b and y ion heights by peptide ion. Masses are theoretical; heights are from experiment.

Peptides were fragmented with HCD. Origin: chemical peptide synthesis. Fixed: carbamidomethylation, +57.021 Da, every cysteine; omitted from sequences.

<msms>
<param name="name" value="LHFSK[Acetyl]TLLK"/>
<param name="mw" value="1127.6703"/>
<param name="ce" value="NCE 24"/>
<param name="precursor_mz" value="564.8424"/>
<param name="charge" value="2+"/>
<mz>147.11 251.15 260.20 373.28 398.22 474.33 485.25 508.30 644.43 655.36 731.47 756.40 869.49 878.53 982.57</mz>
<intensity>7 93 5 2 18 3 1 82 3 2 22 3 6 100 6</intensity>
<ann>"y1" "b2" "y2" "y3" "b3" "y4" "b4" "y8++" "y5" "b5" "y6" "b6" "b7" "y7" "b8"</ann>
</msms>

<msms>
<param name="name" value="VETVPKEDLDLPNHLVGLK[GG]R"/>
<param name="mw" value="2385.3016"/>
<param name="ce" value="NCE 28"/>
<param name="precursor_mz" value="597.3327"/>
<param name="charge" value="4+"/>
<mz>175.12 229.12 294.18 330.17 383.23 417.26 429.23 468.79 525.81 529.94 563.78 567.63 574.34 587.36 621.01 630.88 653.37 686.43 688.39 720.07 744.94 763.09 783.42 794.40 799.51 802.45 866.97 898.45 931.02 979.54 1011.54 1126.56 1147.67</mz>
<intensity>3 39 1 8 5 3 1 4 1 1 1 1 30 17 3 33 100 27 14 53 4 36 3 2 8 7 14 6 3 20 2 5 2</intensity>
<ann>"y1" "b2" "y4++" "b3" "y9+++" "y2" "b4" "y7++" "y8++" "b14+++" "b10++" "b15+++" "y9++" "y4" "y15+++" "y10++" "y16+++" "y5" "y11++" "y18+++" "y12++" "y19+++" "b7" "b14++" "y6" "y13++" "y14++" "b8" "y15++" "y16++" "b9" "b10" "y9"</ann>
</msms>

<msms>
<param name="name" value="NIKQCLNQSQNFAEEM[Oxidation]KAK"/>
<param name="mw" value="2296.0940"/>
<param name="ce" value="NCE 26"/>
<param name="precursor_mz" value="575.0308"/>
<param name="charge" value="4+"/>
<mz>147.11 218.15 228.13 322.66 356.23 376.19 379.20 411.70 436.23 484.29 493.28 500.26 514.24 542.26 543.77 605.28 606.29 607.80 622.32 644.32 647.96 649.81 664.82 713.84 717.67 751.37 757.40 770.86 822.40 827.40 871.45 969.47 1083.51</mz>
<intensity>13 6 3 20 13 3 12 4 14 13 5 18 6 17 9 4 25 3 11 76 5 100 6 62 6 23 26 92 20 8 9 9 8</intensity>
<ann>"y1" "y2" "b2" "b5++" "b3" "y6++" "b6++" "y7++" "b7++" "b4" "y4" "b8++" "y13+++" "y9++" "b9++" "y15+++" "y10++" "b10++" "y5" "b5" "y16+++" "y11++" "b11++" "y12++" "b18+++" "y6" "b6" "y13++" "y7" "y14++" "b7" "y8" "y9"</ann>
</msms>

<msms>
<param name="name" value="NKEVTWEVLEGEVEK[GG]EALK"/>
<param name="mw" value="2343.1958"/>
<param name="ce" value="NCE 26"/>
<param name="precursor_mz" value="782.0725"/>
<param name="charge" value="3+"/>
<mz>147.11 243.15 260.20 331.23 372.19 444.22 460.28 465.77 471.26 493.75 550.29 558.80 572.30 614.81 623.32 643.32 679.86 702.41 707.85 729.40 757.38 758.38 831.46 886.96 887.43 930.53 937.48 942.97 986.49 987.01 1007.49 1043.01 1051.54 1059.57 1099.58 1116.59 1228.62 1245.63 1285.64 1358.72 1414.68</mz>
<intensity>29 25 17 12 25 25 20 23 32 30 14 37 13 18 26 7 32 27 13 16 8 28 67 13 65 50 27 7 79 28 8 12 39 28 40 100 23 56 7 24 8</intensity>
<ann>"y1" "b2" "y2" "y3" "b3" "b7++" "y4" "y7++" "b4" "b8++" "b9++" "y9++" "b5" "b10++" "y10++" "b11++" "y11++" "y5" "b12++" "y12++" "b13++" "b6" "y6" "y14++" "b7" "y7" "y15++" "b15++" "b8" "y16++" "b16++" "b17++" "y17++" "y8" "b9" "y9" "b10" "y10" "b11" "y11" "b12"</ann>
</msms>

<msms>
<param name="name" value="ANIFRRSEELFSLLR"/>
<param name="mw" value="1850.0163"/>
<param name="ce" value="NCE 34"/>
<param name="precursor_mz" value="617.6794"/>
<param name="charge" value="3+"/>
<mz>175.12 186.09 288.20 299.17 318.20 379.72 401.29 423.24 487.76 488.32 552.28 602.34 608.83 625.35 635.39 682.36 725.88 748.47 776.93 782.42 833.48 838.96 877.51 1006.56 1093.59</mz>
<intensity>100 45 7 7 5 14 10 6 29 37 39 6 13 14 53 12 37 26 2 54 1 35 14 3 4</intensity>
<ann>"y1" "b2" "y2" "b3" "y5++" "b6++" "y3" "b7++" "b8++" "y4" "b9++" "b5" "b10++" "y10++" "y5" "b11++" "b12++" "y6" "y12++" "b13++" "y13++" "b14++" "y7" "y8" "y9"</ann>
</msms>

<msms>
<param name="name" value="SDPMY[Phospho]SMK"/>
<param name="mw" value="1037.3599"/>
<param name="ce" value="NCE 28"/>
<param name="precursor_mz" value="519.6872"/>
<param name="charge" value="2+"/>
<mz>147.11 203.07 365.19 418.66 608.21 739.26 836.31</mz>
<intensity>4 8 2 100 9 13 27</intensity>
<ann>"y1" "b2" "y3" "y6++" "y4" "y5" "y6"</ann>
</msms>

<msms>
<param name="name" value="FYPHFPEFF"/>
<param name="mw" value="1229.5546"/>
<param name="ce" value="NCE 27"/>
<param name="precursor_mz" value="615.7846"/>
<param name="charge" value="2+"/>
<mz>166.09 311.14 313.15 459.71 460.72 533.25 539.25 542.25 545.25 686.32 692.32 789.37 823.38 918.41 920.43 1065.48 1083.49</mz>
<intensity>77 23 49 9 2 3 22 2 13 17 38 3 5 71 100 43 6</intensity>
<ann>"y1" "b2" "y2" "b7++" "y7++" "b8++" "y4" "y8++" "b4" "y5" "b5" "b6" "y6" "b7" "y7" "b8" "y8"</ann>
</msms>

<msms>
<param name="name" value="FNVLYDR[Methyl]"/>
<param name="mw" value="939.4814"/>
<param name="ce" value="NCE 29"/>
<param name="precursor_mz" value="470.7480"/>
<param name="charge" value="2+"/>
<mz>189.13 262.12 290.66 304.16 361.19 467.22 580.31 679.38 793.42</mz>
<intensity>21 84 1 8 15 80 100 79 27</intensity>
<ann>"y1" "b2" "y4++" "y2" "b3" "y3" "y4" "y5" "y6"</ann>
</msms>